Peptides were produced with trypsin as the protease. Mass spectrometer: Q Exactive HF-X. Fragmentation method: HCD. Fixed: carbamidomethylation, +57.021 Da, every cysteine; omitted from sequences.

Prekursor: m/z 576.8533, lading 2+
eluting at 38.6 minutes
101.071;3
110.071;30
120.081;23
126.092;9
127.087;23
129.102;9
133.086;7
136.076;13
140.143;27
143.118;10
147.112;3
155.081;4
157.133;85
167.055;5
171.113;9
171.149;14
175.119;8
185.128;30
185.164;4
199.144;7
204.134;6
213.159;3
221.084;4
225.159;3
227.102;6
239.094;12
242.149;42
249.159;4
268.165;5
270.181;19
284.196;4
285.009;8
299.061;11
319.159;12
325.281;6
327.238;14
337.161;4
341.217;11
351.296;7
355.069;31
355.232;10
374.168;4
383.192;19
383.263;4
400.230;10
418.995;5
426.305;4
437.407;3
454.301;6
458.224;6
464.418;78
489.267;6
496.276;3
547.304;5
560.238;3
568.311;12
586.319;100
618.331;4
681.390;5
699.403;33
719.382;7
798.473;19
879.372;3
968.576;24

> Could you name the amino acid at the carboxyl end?
Lysine [K].

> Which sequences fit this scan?
AIGLVLPGLDGK
Conf.: 99%

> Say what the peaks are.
{"y1": 147.112, "y2": 204.134, "y3": 319.159, "y5": 489.267, "y6": 586.319, "y7": 699.403, "y8": 798.473, "y10": 968.576, "b2": 185.128, "b3": 242.149, "b4": 355.232, "b5": 454.301, "y1-H2O": 129.102, "y6-H2O": 568.311, "y7-H2O": 681.390, "a2": 157.133, "a4": 327.238, "a5": 426.305, "int. PG-CO": 127.087, "int. IG-CO": 143.118, "int. PG": 155.081, "int. IG": 171.113, "int. LV-CO": 185.164, "int. LV": 213.159, "int. LPG": 268.165, "int. GLV": 270.181, "int. IGL": 284.196, "int. PGLD": 383.192, "int. IGLV": 383.263}

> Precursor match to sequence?
Calculation gives m/z 576.8530, hence an error of +0.6 ppm.